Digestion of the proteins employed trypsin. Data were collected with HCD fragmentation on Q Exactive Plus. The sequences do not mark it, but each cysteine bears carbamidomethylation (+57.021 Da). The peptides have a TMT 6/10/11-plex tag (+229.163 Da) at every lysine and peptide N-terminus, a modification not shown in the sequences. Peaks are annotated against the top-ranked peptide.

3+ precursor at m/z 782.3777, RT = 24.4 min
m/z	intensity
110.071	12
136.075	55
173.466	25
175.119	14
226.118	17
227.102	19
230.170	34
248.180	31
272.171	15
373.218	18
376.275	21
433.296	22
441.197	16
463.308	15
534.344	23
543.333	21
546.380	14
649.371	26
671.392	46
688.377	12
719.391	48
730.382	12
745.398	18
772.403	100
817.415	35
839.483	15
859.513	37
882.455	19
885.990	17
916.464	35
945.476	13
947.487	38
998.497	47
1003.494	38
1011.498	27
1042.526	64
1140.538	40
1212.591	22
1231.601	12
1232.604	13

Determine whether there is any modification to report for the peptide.
The answer is no.

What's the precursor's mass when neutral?
M = (m/z − 1.00728) × 3 = 2344.111 Da.

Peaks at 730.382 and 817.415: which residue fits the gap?
Gap of 87.033 observed, consistent with residue mass 87.032 for serine (S).

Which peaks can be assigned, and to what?
m/z 175.119: y1 +R
m/z 730.382: y6
m/z 817.415: y7 +S
m/z 945.476: y8 +Q
m/z 1042.526: y9 +P
m/z 719.391: b4
m/z 882.455: b5 +Y
m/z 1011.498: b6 +E
m/z 1140.538: b7 +E
m/z 136.075: imm Y
m/z 230.170: cleaved tag

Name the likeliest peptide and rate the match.
NFIDYEEYPQSAEIQNR - 99%

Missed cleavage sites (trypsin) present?
There are none.

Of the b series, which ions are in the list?
b4, b5, b6 and b7.

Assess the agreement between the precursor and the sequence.
The m/z should be 782.3798 in theory, so the error is -2.6 ppm.